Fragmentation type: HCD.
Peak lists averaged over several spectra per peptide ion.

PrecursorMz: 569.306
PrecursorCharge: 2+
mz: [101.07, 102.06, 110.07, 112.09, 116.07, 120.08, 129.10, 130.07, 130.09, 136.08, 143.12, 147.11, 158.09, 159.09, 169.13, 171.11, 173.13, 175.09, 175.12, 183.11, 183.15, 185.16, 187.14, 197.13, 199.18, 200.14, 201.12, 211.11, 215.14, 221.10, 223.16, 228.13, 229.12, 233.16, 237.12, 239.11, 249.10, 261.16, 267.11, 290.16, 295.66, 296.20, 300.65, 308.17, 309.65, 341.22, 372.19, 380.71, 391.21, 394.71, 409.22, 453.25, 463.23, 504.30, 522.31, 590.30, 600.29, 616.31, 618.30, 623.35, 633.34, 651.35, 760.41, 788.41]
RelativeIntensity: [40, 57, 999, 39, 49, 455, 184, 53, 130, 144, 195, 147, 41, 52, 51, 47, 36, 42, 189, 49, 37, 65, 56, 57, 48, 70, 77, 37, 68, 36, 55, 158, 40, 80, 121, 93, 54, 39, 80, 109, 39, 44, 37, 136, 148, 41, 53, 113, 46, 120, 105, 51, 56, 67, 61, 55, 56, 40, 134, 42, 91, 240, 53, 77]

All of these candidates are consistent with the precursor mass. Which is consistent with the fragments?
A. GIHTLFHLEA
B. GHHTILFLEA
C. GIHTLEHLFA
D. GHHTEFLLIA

C fits best.

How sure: very high, 99%
Fragment assignments: 110.07 [imm H], 120.08 [imm F], 651.35 [b6], 143.12 [a2], 308.17 [b3], 237.12 [y2], 394.71 [b7^2+], 290.16 [b3-H2O], 409.22 [b4], 239.11 [int HT], 633.34 [b6-H2O], 233.16 [int LF-CO], 267.11 [int EH], 788.41 [b7], 215.14 [int TL], 504.30 [b5-H2O], 522.31 [b5], 102.06 [imm E], 197.13 [int TL-H2O], 187.14 [int TL-CO], 249.10 [int EH-H2O], 760.41 [a7], 171.11 [b2], 391.21 [b4-H2O], 623.35 [a6], 616.31 [y5], 261.16 [int LF], 221.10 [int HT-H2O]